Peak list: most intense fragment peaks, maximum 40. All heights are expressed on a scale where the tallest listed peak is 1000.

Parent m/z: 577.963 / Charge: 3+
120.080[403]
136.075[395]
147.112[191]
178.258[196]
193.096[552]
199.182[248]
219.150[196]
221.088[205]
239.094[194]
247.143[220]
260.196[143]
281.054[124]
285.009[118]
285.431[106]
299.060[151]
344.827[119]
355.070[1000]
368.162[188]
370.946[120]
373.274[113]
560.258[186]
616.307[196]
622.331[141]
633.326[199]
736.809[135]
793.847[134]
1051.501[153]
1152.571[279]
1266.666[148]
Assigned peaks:
m/z 147.112: y1
m/z 1051.501: y8
m/z 1152.571: y9
m/z 633.326: y10(2+)
m/z 221.088: b2
m/z 368.162: b3
m/z 193.096: a2
m/z 120.080: F immonium
m/z 136.075: Y immonium
Putative peptide: GYFVLTTNYLHEFK
Conf.: 0.90
Cleavages seen: 6 of 13

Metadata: Recorded for this sample: organism: Saccharomyces cerevisiae. Cleavage enzyme: trypsin. Fragmentation type: HCD.